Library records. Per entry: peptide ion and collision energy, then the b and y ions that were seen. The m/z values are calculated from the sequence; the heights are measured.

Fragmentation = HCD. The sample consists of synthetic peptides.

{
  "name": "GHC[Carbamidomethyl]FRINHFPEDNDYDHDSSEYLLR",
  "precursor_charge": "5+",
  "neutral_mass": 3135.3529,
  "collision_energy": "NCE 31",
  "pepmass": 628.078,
  "mass_to_charge": [175.119, 178.063, 195.088, 288.203, 341.496, 355.118, 390.519, 401.287, 443.211, 465.884, 466.549, 504.226, 504.892, 511.741, 560.275, 564.350, 580.583, 581.248, 585.275, 617.789, 656.613, 693.393, 698.322, 699.320, 755.836, 756.834, 780.425, 786.319, 813.855, 867.457, 870.371, 871.369, 885.415, 935.890, 982.484, 984.416, 1022.474, 1119.543, 1169.542, 1234.570],
  "ab": [28, 12, 31, 29, 7, 5, 5, 34, 11, 5, 2, 12, 3, 100, 18, 37, 6, 3, 43, 7, 19, 10, 5, 15, 5, 13, 14, 5, 14, 35, 6, 21, 23, 8, 26, 19, 10, 7, 5, 5],
  "ion": ["y(1)+", "b(3)++", "b(2)+", "y(2)+", "b(8)+++", "b(3)+", "b(9)+++", "y(3)+", "b(7)++", "b(11)+++", "y(11)+++", "b(12)+++", "y(12)+++", "b(8)++", "y(9)++", "y(4)+", "b(14)+++", "y(14)+++", "b(9)++", "y(10)++", "y(16)+++", "y(5)+", "b(11)++", "y(11)++", "b(12)++", "y(12)++", "y(6)+", "b(19)+++", "y(13)++", "y(7)+", "b(14)++", "y(14)++", "b(7)+", "y(15)++", "y(8)+", "y(16)++", "b(8)+", "y(9)+", "b(9)+", "y(10)+"]
}

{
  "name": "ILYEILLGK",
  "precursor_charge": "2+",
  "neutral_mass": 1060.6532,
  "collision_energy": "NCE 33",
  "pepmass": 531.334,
  "mass_to_charge": [147.113, 204.134, 227.175, 317.218, 390.239, 418.250, 430.302, 519.281, 543.386, 632.365, 672.429, 745.449, 835.492, 948.576],
  "ab": [6, 15, 36, 26, 4, 3, 20, 31, 21, 11, 24, 2, 100, 27],
  "ion": ["y(1)+", "y(2)+", "b(2)+", "y(3)+", "b(3)+", "y(7)++", "y(4)+", "b(4)+", "y(5)+", "b(5)+", "y(6)+", "b(6)+", "y(7)+", "y(8)+"]
}

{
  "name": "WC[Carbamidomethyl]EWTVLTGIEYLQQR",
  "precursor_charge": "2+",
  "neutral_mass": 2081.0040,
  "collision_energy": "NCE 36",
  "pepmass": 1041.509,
  "mass_to_charge": [175.119, 303.178, 347.117, 431.236, 476.160, 544.320, 707.383, 836.426, 862.355, 949.510, 1006.532, 1107.579, 1220.663, 1319.732, 1420.779, 1606.859, 1735.901],
  "ab": [26, 12, 50, 16, 59, 12, 40, 31, 3, 17, 89, 95, 100, 51, 38, 14, 4],
  "ion": ["y(1)+", "y(2)+", "b(2)+", "y(3)+", "b(3)+", "y(4)+", "y(5)+", "y(6)+", "b(6)+", "y(7)+", "y(8)+", "y(9)+", "y(10)+", "y(11)+", "y(12)+", "y(13)+", "y(14)+"]
}

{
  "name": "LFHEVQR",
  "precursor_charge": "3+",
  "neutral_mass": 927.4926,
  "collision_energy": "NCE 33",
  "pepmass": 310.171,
  "mass_to_charge": [175.119, 303.178, 334.677, 398.219, 402.246, 408.212, 531.289, 668.347],
  "ab": [50, 15, 60, 3, 38, 1, 100, 14],
  "ion": ["y(1)+", "y(2)+", "y(5)++", "b(3)+", "y(3)+", "y(6)++", "y(4)+", "y(5)+"]
}

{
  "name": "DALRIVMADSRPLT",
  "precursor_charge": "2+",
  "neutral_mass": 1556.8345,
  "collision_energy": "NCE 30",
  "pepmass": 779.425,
  "mass_to_charge": [120.066, 330.202, 456.257, 569.341, 573.336, 614.827, 629.850, 663.353, 668.409, 688.362, 719.895, 721.911, 759.400, 870.487, 890.440, 985.514, 989.508, 1102.593],
  "ab": [5, 10, 6, 4, 100, 30, 4, 5, 4, 4, 16, 49, 4, 9, 9, 81, 8, 7],
  "ion": ["y(1)+", "y(3)+", "b(4)+", "b(5)+", "y(5)+", "b(11)++", "y(11)++", "b(12)++", "b(6)+", "y(6)+", "b(13)++", "y(13)++", "y(7)+", "b(8)+", "y(8)+", "b(9)+", "y(9)+", "y(10)+"]
}

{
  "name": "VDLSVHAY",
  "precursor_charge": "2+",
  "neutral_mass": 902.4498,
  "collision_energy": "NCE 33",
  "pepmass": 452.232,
  "mass_to_charge": [182.081, 215.103, 253.118, 328.187, 390.177, 415.219, 489.246, 514.287, 576.278, 689.362, 804.389],
  "ab": [10, 50, 4, 3, 100, 8, 15, 4, 31, 36, 41],
  "ion": ["y(1)+", "b(2)+", "y(2)+", "b(3)+", "y(3)+", "b(4)+", "y(4)+", "b(5)+", "y(5)+", "y(6)+", "y(7)+"]
}

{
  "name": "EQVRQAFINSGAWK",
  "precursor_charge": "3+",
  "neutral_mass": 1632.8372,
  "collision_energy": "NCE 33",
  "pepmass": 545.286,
  "mass_to_charge": [147.113, 258.108, 321.172, 333.192, 356.690, 404.229, 430.225, 461.251, 548.283, 561.291, 639.341, 641.337, 662.326, 688.875, 712.374, 752.905, 775.410, 859.442, 922.478, 972.526, 993.515],
  "ab": [16, 6, 3, 43, 7, 10, 2, 24, 44, 1, 13, 5, 100, 23, 35, 3, 40, 40, 12, 5, 2],
  "ion": ["y(1)+", "b(2)+", "b(5)++", "y(2)+", "b(6)++", "y(3)+", "b(7)++", "y(4)+", "y(5)+", "y(10)++", "y(11)++", "b(5)+", "y(6)+", "y(12)++", "b(6)+", "y(13)++", "y(7)+", "b(7)+", "y(8)+", "b(8)+", "y(9)+"]
}

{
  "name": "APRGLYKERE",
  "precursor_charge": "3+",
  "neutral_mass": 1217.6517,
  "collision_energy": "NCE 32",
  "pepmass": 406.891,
  "mass_to_charge": [281.153, 304.162, 362.685, 382.220, 433.204, 495.304, 525.788, 561.299, 574.315, 658.367, 724.362, 894.468],
  "ab": [8, 30, 12, 11, 83, 60, 11, 69, 100, 25, 20, 6],
  "ion": ["y(4)++", "y(2)+", "y(5)++", "b(4)+", "y(3)+", "b(5)+", "y(8)++", "y(4)+", "y(9)++", "b(6)+", "y(5)+", "y(7)+"]
}

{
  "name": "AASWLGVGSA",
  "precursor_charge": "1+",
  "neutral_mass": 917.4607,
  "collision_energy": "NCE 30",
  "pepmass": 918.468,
  "mass_to_charge": [143.081, 177.087, 230.114, 234.108, 333.177, 390.198, 416.193, 503.282, 529.277, 586.298, 685.367, 742.388],
  "ab": [16, 24, 49, 45, 21, 66, 81, 98, 73, 100, 45, 13],
  "ion": ["b(2)+", "y(2)+", "b(3)+", "y(3)+", "y(4)+", "y(5)+", "b(4)+", "y(6)+", "b(5)+", "b(6)+", "b(7)+", "b(8)+"]
}

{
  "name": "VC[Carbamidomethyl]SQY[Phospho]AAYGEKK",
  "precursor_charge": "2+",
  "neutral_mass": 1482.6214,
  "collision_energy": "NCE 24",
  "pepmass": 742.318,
  "mass_to_charge": [147.113, 260.106, 275.208, 347.138, 404.250, 461.272, 475.197, 569.252, 612.768, 624.335, 692.784, 695.372, 718.227, 766.409, 789.264, 860.301, 1009.439, 1023.364, 1137.498, 1209.428, 1224.530, 1337.523, 1384.560],
  "ab": [7, 66, 18, 10, 2, 29, 6, 6, 70, 20, 87, 16, 12, 27, 9, 10, 25, 17, 14, 14, 100, 4, 1],
  "ion": ["y(1)+", "b(2)+", "y(2)+", "b(3)+", "y(3)+", "y(4)+", "b(4)+", "y(9)++", "y(10)++", "y(5)+", "y(11)++", "y(6)+", "b(5)+", "y(7)+", "b(6)+", "b(7)+", "y(8)+", "b(8)+", "y(9)+", "b(10)+", "y(10)+", "b(11)+", "y(11)+"]
}

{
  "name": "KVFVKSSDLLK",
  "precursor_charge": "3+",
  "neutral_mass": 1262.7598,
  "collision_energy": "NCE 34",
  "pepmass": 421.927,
  "mass_to_charge": [147.113, 228.171, 260.197, 373.281, 375.239, 395.737, 445.271, 446.250, 474.307, 488.308, 518.805, 568.340, 575.340, 602.402, 662.372, 790.467, 889.535, 891.493, 1004.578, 1036.604],
  "ab": [69, 18, 38, 23, 13, 15, 8, 8, 15, 15, 21, 13, 33, 5, 100, 62, 23, 8, 5, 3],
  "ion": ["y(1)+", "b(2)+", "y(2)+", "y(3)+", "b(3)+", "y(7)++", "y(8)++", "b(8)++", "b(4)+", "y(4)+", "y(9)++", "y(10)++", "y(5)+", "b(5)+", "y(6)+", "y(7)+", "y(8)+", "b(8)+", "b(9)+", "y(9)+"]
}

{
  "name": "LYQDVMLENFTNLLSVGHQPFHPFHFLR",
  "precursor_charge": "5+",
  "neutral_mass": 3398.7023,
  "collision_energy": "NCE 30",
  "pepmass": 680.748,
  "mass_to_charge": [175.119, 277.155, 288.203, 405.213, 408.729, 435.271, 477.259, 507.262, 520.240, 540.284, 569.295, 572.330, 599.319, 606.990, 619.309, 644.685, 663.349, 682.699, 716.381, 719.399, 731.878, 750.349, 760.389, 765.404, 809.923, 816.452, 846.433, 853.439, 863.433, 909.981, 953.510, 966.523, 1023.545, 1074.068, 1197.632],
  "ab": [14, 15, 3, 14, 21, 5, 7, 5, 25, 6, 18, 16, 18, 17, 36, 15, 6, 29, 30, 6, 17, 39, 61, 16, 35, 75, 4, 100, 16, 84, 6, 29, 27, 28, 52],
  "ion": ["y(1)+", "b(2)+", "y(2)+", "b(3)+", "y(6)++", "y(3)+", "y(7)++", "y(12)+++", "b(4)+", "y(13)+++", "y(14)+++", "y(4)+", "y(9)++", "y(15)+++", "b(5)+", "y(16)+++", "y(10)++", "y(17)+++", "y(18)+++", "y(5)+", "y(11)++", "b(6)+", "y(12)++", "y(19)+++", "y(13)++", "y(6)+", "y(21)+++", "y(14)++", "b(7)+", "y(15)++", "y(7)+", "y(16)++", "y(17)++", "y(18)++", "y(9)+"]
}

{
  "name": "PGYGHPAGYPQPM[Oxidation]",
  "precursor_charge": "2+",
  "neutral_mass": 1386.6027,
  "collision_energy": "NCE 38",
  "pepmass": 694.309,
  "mass_to_charge": [155.081, 166.053, 263.106, 318.145, 369.172, 375.166, 450.704, 488.217, 512.225, 609.278, 680.315, 737.337, 900.400, 997.453, 1125.511],
  "ab": [2, 29, 100, 2, 2, 2, 2, 2, 22, 3, 3, 7, 15, 2, 7],
  "ion": ["b(2)+", "y(1)+", "y(2)+", "b(3)+", "b(8)++", "b(4)+", "b(9)++", "y(4)+", "b(5)+", "b(6)+", "b(7)+", "b(8)+", "b(9)+", "b(10)+", "b(11)+"]
}

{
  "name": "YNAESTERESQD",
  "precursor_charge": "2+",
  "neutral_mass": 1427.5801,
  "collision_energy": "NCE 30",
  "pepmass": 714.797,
  "mass_to_charge": [134.045, 262.103, 278.114, 349.151, 478.193, 634.279, 763.322, 864.369, 951.401, 1080.444, 1151.481, 1167.491, 1265.524],
  "ab": [2, 5, 100, 40, 6, 15, 12, 28, 99, 58, 73, 9, 14],
  "ion": ["y(1)+", "y(2)+", "b(2)+", "b(3)+", "b(4)+", "y(5)+", "y(6)+", "y(7)+", "y(8)+", "y(9)+", "y(10)+", "b(10)+", "y(11)+"]
}